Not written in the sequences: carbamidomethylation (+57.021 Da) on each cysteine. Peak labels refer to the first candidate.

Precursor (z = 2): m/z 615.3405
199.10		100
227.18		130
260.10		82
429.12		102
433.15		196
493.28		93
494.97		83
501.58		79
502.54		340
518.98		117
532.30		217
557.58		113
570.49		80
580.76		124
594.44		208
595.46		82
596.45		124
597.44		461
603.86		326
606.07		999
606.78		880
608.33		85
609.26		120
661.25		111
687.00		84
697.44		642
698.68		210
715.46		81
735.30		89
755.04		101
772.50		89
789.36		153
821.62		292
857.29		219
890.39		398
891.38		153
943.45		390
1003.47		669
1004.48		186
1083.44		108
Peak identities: {"y5": 532.30, "y6 +E": 661.25, "y7 +Q": 789.36, "y8 +T": 890.39, "y9 +I": 1003.47, "y9²⁺": 502.54, "b2 +LI": 227.18, "b10": 1083.44, "y9-H2O²⁺": 493.28, "a2": 199.10, "parent-H2O²⁺": 606.07, "y8 isotope": 891.38, "y9 isotope": 1004.48}
Possible sequences:
  LIITQEANAEK (99%)
Molecular formula: C53H92N14O19
Theoretical neutral mass: 1228.6663 Da
Explained intensity: 40%
Backbone bonds with an ion: 6 of 10
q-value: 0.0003

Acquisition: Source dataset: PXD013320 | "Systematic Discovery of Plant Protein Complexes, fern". In terms of species, the sample is from Ceratopteris richardii. Sample details: run type: fraction series; material: frond extract; extract: native extract, size exclusion chromatography. Digestion enzyme: trypsin. MS used: Orbitrap Fusion. Fragment m/z values are accurate only to about 0.5.